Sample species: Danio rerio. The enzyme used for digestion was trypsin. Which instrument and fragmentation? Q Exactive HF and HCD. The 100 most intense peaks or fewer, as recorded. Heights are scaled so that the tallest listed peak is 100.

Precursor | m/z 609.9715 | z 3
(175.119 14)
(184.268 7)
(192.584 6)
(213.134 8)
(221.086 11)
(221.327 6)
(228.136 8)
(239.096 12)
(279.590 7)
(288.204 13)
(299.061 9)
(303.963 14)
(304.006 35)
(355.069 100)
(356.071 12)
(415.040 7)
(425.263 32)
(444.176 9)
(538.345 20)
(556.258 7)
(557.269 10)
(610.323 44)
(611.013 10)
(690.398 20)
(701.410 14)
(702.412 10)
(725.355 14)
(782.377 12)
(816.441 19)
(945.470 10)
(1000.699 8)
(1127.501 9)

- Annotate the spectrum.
  175.119  y1 +R
288.204  y2 +I
425.263  y3 +H
213.134  y3++
538.345  y4 +I
701.410  y5 +Y
816.441  y6 +D
945.470  y7 +E
444.176  b4
557.269  b5 +L
725.355  b7 +PA
782.377  b8 +G
1127.501  b11 +TED
702.412  y5 isotope

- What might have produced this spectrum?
  GDDRLPAGTEDYIHIR
Posterior probability: 99%
Close rivals: none

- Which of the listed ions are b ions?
  b4, b5, b7, b8 and b11.

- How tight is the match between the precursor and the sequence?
  Error in ppm: +0.8 (calculated m/z 609.9710).